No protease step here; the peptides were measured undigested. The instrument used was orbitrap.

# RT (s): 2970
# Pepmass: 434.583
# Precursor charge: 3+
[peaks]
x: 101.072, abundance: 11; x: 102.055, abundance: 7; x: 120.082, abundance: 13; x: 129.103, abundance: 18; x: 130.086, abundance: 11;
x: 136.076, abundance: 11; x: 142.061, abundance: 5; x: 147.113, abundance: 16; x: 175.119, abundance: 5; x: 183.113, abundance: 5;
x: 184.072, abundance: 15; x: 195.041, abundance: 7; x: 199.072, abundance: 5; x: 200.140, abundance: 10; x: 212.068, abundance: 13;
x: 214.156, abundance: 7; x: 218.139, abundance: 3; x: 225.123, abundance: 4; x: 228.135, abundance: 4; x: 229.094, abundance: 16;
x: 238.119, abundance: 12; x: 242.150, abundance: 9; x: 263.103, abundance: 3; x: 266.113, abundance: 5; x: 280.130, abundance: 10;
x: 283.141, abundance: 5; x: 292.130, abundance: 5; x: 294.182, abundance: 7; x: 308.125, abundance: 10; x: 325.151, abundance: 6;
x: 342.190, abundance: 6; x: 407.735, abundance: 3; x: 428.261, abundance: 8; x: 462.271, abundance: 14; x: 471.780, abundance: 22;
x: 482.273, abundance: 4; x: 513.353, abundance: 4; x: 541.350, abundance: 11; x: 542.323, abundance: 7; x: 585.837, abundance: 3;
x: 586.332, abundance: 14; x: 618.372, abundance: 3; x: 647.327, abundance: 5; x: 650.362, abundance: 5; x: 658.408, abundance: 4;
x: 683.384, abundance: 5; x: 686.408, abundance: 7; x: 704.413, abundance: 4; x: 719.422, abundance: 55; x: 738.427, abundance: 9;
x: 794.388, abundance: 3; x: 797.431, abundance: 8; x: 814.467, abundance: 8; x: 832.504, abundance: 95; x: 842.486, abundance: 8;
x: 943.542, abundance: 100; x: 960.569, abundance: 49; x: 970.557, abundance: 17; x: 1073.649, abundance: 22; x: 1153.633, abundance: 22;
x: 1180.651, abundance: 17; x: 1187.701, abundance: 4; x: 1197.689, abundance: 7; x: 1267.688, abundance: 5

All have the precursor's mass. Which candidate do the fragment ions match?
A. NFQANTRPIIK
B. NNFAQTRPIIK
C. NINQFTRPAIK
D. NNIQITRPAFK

It's D: NNIQITRPAFK. Compare the matched b and y ions: 2 for A, 4 for B, 5 for C and 11 for D.

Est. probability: 0.99
Fragment annotation: imm. Q at 101.072, imm. F at 120.082, y1-18 at 129.103, y1-17 at 130.086, y1 at 147.113, y3^2 at 183.113, int NI-28 at 200.140, b2-17 at 212.068, int IQ-28 at 214.156, int NI at 228.135, b2 at 229.094, int IQ at 242.150, y2 at 294.182, b3-17 at 325.151, y4 at 462.271, y8-18^2 at 471.780, y10-17^2 at 585.837, y5 at 618.372, y6 at 719.422, y7 at 832.504, y8-17 at 943.542, y8 at 960.569, y9 at 1073.649, y10 at 1187.701